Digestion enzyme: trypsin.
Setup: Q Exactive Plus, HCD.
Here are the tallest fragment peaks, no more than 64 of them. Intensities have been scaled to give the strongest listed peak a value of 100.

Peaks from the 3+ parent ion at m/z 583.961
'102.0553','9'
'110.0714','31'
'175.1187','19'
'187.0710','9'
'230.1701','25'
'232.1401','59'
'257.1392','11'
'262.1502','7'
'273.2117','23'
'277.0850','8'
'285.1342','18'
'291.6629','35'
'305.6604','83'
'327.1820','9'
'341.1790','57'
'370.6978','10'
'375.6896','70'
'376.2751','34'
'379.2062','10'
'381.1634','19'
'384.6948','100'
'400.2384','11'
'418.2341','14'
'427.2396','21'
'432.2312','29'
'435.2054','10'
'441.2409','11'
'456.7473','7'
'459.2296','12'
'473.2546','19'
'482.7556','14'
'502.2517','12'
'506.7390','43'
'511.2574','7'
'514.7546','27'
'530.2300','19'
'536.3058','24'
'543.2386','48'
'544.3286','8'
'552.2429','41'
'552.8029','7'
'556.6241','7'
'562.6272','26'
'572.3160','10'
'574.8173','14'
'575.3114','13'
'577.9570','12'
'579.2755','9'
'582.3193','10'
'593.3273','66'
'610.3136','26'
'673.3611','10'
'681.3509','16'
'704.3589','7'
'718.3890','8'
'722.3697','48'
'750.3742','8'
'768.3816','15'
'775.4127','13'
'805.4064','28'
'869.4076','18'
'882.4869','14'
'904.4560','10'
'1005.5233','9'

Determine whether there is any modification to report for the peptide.
Affirmative: a TMT 6/10/11-plex tag on the N-terminus, oxidation on M7, carbamidomethylation on C10 and a TMT 6/10/11-plex tag on K11.

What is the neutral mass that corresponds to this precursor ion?
1748.861 Da, i.e. (m/z − 1.00728) × 3.

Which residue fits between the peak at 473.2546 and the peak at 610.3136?
The gap is 137.0590, which matches histidine (H), residue mass 137.0589.

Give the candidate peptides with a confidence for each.
(+229.16)-ENHASIM(+15.99)EGC(+57.02)K(+229.16)
Match probability: 99%

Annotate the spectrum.
376.2751 [y1], 536.3058 [y2], 593.3273 [y3], 722.3697 [y4], 869.4076 [y5], 435.2054 [y5++], 473.2546 [b2], 610.3136 [b3], 305.6604 [b3++], 681.3509 [b4], 341.1790 [b4++], 768.3816 [b5], 384.6948 [b5++], 441.2409 [b6++], 514.7546 [b7++], 579.2755 [b8++], 704.3589 [y4-H2O], 805.4064 [y5-CH4SO], 1005.5233 [y7-CH4SO], 750.3742 [b5-H2O], 375.6896 [b5-H2O++], 432.2312 [b6-H2O++], 582.3193 [a3], 562.6272 [prec-CH4SO+++], 577.9570 [prec-H2O+++], 187.0710 [internal EG], 277.0850 [internal M(+15.99)E], 102.0553 [Imm-E], 110.0714 [Imm-H], 230.1701 [tag ion]

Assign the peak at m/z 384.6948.
The identity of the m/z 384.6948 peak is b5++: the first 5 residues (ENHAS), charge 2+.